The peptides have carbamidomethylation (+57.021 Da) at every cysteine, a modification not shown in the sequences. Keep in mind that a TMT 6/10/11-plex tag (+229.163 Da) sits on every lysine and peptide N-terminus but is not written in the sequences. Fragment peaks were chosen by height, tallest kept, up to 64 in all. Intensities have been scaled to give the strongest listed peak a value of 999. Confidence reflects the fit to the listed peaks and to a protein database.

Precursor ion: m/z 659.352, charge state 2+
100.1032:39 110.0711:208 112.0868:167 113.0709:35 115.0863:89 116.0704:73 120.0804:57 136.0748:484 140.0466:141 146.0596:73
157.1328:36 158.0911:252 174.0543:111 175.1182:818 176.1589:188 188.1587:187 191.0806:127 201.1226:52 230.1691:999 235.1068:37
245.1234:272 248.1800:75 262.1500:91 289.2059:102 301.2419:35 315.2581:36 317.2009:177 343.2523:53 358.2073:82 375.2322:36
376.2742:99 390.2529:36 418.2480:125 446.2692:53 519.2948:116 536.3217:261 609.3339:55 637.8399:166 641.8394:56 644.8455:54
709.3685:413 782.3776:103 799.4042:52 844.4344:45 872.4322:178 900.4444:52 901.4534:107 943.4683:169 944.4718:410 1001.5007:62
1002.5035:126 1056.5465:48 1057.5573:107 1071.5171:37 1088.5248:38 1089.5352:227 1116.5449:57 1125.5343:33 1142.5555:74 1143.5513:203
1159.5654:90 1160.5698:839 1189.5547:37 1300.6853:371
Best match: STTW[Trp->Kynurenin]YALSR (highly likely)
Elemental formula: C56[13C]4H93N14[15N]O18
Bond coverage: 8 of 8
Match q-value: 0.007
From protein: Sodium/potassium-transporting ATPase subunit alpha (NEMVEDRAFT_v1g186331, A7S6M1)
Protein positions: 443-451
Organism: Nematostella vectensis
Order not fixed by the main ion series: none
Ion assignments:
100.1032:39[unassigned] 110.0711:208[unassigned] 112.0868:167[imm(R-NH3)] 113.0709:35[unassigned] 115.0863:89[unassigned] 116.0704:73[unassigned] 120.0804:57[unassigned] 136.0748:484[imm(Y)] 140.0466:141[unassigned] 146.0596:73[unassigned]
157.1328:36[unassigned] 158.0911:252[y1-NH3] 174.0543:111[unassigned] 175.1182:818[y1] 176.1589:188[unassigned] 188.1587:187[unassigned] 191.0806:127[unassigned] 201.1226:52[unassigned] 230.1691:999[whole tag] 235.1068:37[unassigned]
245.1234:272[y2-NH3] 248.1800:75[unassigned] 262.1500:91[y2] 289.2059:102[a1] 301.2419:35[unassigned] 315.2581:36[unassigned] 317.2009:177[b1] 343.2523:53[unassigned] 358.2073:82[y3-NH3] 375.2322:36[y3]
376.2742:99[unassigned] 390.2529:36[a2] 418.2480:125[b2] 446.2692:53[y4] 519.2948:116[b3] 536.3217:261[unassigned] 609.3339:55[y5] 637.8399:166[unassigned] 641.8394:56[unassigned] 644.8455:54[unassigned]
709.3685:413[b4] 782.3776:103[y6-NH3] 799.4042:52[y6] 844.4344:45[a5] 872.4322:178[b5] 900.4444:52[unassigned] 901.4534:107[unassigned] 943.4683:169[b6] 944.4718:410[unassigned] 1001.5007:62[y8]
1002.5035:126[unassigned] 1056.5465:48[b7] 1057.5573:107[unassigned] 1071.5171:37[unassigned] 1088.5248:38[unassigned] 1089.5352:227[unassigned] 1116.5449:57[unassigned] 1125.5343:33[unassigned] 1142.5555:74[unassigned] 1143.5513:203[unassigned]
1159.5654:90[unassigned] 1160.5698:839[unassigned] 1189.5547:37[unassigned] 1300.6853:371[unassigned]

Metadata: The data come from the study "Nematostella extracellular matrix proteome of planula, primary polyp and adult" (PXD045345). The biological material was derived from Nematostella vectensis. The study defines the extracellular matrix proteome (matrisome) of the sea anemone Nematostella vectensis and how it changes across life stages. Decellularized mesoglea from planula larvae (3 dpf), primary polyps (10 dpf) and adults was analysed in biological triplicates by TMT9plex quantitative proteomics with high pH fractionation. Sample details: material: decellularized mesoglea (extracellular matrix). Digestion of the proteins employed trypsin. The spectra were recorded on Q Exactive.